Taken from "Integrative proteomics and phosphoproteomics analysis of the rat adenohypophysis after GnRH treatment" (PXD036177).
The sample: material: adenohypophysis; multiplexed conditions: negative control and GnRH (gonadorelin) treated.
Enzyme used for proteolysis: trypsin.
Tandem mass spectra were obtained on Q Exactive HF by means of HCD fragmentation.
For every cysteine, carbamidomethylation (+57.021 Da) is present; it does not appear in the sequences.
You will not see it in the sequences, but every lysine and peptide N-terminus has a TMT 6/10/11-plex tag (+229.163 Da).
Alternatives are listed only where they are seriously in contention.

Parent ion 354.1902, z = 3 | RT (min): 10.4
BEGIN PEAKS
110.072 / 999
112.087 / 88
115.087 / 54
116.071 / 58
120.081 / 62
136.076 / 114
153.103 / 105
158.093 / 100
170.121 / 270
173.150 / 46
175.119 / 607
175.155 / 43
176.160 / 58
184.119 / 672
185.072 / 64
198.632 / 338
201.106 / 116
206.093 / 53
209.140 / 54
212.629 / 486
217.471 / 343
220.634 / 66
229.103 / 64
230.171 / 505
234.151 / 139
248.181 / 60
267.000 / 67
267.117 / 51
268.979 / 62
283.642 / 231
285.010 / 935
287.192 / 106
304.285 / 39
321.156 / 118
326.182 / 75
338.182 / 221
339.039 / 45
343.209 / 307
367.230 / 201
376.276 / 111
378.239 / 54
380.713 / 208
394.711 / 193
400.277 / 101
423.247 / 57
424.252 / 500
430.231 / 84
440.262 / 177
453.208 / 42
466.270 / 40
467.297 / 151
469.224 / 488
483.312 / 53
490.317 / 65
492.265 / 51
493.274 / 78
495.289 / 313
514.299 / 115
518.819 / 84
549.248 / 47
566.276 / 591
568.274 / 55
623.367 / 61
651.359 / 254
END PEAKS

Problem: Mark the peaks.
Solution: imm H 110.072 | imm R-NH3 112.087 | imm Y 136.076 | y(1)-NH3 158.093 | y(1) 175.119 | b(1)++ 184.119 | PM-CO internal 201.106 | b(2)++ 212.629 | PM internal 229.103 | cleaved tag 230.171 | y(4)++ 283.642 | y(2)-NH3 321.156 | y(2) 338.182 | b(1) 367.230 | b(2) 424.252 | a(3) 467.297 | y(3) 469.224 | b(3) 495.289 | y(4)-NH3 549.248 | y(4) 566.276

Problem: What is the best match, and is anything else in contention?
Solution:
1. HGAPMYR, 0.99